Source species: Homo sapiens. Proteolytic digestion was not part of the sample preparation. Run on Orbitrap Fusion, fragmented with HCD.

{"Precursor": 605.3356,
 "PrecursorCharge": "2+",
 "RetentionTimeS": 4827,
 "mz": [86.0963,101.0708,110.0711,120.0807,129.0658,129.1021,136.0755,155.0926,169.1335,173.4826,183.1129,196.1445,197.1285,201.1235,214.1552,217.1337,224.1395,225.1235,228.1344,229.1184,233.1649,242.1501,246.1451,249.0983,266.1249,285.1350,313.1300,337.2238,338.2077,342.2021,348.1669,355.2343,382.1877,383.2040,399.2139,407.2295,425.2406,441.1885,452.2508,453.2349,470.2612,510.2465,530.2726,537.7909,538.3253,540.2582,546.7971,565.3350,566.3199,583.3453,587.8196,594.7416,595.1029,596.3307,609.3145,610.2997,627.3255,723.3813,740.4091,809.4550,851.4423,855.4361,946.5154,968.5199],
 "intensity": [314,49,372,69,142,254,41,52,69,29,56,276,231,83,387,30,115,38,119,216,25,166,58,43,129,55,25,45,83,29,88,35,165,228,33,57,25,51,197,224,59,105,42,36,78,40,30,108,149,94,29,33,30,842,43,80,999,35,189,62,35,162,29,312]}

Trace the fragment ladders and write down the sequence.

Since the precursor at m/z 605.3356 has charge 2+, its neutral mass is 1208.657 Da.

y fragments, read from the C-terminus, starting with one water and one proton (19.018):
y2 246.1451: +227.1273 = a gap, perhaps A + R, or L/I + N, or Q + V
y3 383.2040: +137.0589 = H
y4 530.2726: +147.0686 = F
y5 627.3255: +97.0529 = P
y6 740.4091: +113.0836 = L/I
y7 855.4361: +115.0270 = D
y8 968.5199: +113.0838 = L/I
What is left from the last y ion to MH+: 241.14 = a gap, perhaps L/I + Q

b series, N-terminal end first, starting from the mass of a proton (1.007):
b2 242.1501: +241.1428 = a gap, perhaps L/I + Q
b3 355.2343: +113.0842 = L/I
b4 470.2612: +115.0269 = D
b5 583.3453: +113.0841 = L/I

Sequence with mass gaps: (241.1428 Da)LDLPFH(227.1273 Da). Read L as L or I.

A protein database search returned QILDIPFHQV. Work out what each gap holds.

QI weighs 241.143, for the gap of 241.1428.
QV weighs 227.127, for the gap of 227.1273.
Whole peptide: calculated 1208.655 Da, measured 1208.657.

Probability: 0.99
Ion assignments: 627.3255 y5 | 596.3307 precursor-H2O^2 | 214.1552 a2 | 110.0711 immonium H | 86.0963 immonium L/I | 968.5199 y8 | 383.2040 y3 | 453.2349 b4-NH3 | 229.1184 y2-NH3 | 452.2508 b4-H2O | 740.4091 y6 | 242.1501 b2 | 382.1877 internal-PFH | 855.4361 y7 | 566.3199 b5-NH3 | 266.1249 internal-HQ | 228.1344 y2-H2O | 224.1395 b2-H2O | 565.3350 b5-H2O | 510.2465 internal-PFHQ | 583.3453 b5 | 338.2077 b3-NH3 | 610.2997 y5-NH3 | 120.0807 immonium F | 809.4550 b7-H2O | 470.2612 b4 | 246.1451 y2 | 285.1350 internal-FH | 101.0708 a1 | 337.2238 b3-H2O | 530.2726 y4 | 225.1235 b2-NH3 | 537.7909 b9-H2O^2 | 355.2343 b3 | 723.3813 y6-NH3 | 546.7971 b9^2 | 946.5154 b8-H2O | 342.2021 internal-ILD